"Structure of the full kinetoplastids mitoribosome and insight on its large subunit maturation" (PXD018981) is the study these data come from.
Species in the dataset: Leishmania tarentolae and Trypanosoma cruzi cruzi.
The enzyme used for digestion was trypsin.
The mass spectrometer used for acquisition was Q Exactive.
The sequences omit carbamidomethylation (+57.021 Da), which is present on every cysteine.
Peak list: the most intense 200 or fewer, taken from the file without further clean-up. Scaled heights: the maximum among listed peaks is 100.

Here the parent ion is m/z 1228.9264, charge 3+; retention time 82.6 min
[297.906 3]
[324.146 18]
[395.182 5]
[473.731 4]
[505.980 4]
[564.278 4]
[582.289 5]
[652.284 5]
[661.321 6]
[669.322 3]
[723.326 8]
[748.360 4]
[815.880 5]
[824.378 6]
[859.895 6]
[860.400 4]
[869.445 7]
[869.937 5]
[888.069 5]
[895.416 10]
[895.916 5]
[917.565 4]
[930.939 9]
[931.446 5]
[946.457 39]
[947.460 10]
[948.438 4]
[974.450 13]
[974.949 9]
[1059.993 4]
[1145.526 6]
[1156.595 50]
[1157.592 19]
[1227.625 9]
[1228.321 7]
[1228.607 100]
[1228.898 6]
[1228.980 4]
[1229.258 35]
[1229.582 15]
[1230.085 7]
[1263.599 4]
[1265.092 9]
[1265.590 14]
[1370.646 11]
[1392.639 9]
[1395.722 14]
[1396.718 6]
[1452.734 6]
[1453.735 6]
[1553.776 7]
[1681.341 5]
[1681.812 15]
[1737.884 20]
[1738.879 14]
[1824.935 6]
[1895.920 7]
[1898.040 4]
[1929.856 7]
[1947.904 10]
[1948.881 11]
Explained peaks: 324.15 = b2, 395.18 = b3, 473.73 = y10^2, 564.28 = y6, 652.28 = b6, 661.32 = y7, 723.33 = b7, 748.36 = y8, 815.88 = b16-17^2, 824.38 = b16^2, 859.90 = b17^2, 860.40 = b17^2 iso1, 869.45 = y19^2, 895.42 = b18^2, 895.92 = b18^2 iso1, 930.94 = b19^2, 931.45 = b19^2 iso1, 946.46 = y10, 947.46 = y10 iso1, 974.45 = b20^2, 974.95 = b20^2 iso1, 1145.53 = b24^2, 1156.60 = y12, 1157.59 = y12 iso1, 1263.60 = b12, 1265.09 = b27^2, 1265.59 = b27^2 iso1, 1392.64 = b13, 1395.72 = y15, 1396.72 = y15 iso1, 1452.73 = y16, 1453.74 = y16 iso1, 1553.78 = y17, 1681.34 = y37^2, 1737.88 = y19, 1738.88 = y19 iso1, 1824.94 = y20, 1895.92 = y21, 1929.86 = b20-18, 1947.90 = b20
Interpretation: WHAEGAAPSRAEEPSAAAASPSTGPAAPIPTSPSTSGGR
Assignment confidence: confident
Formula: C156H242N48O56 | Calculated mass: 3683.7564 Da | Matched intensity: 60% | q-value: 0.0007 | Precursor neutral mass: 3683.757 Da | Order not shown by the fragments: W1-H2, E4-A6, P8-E12, P14-A16, P21-S22, P25-A27, P28-I29, P30-T31, S34-R39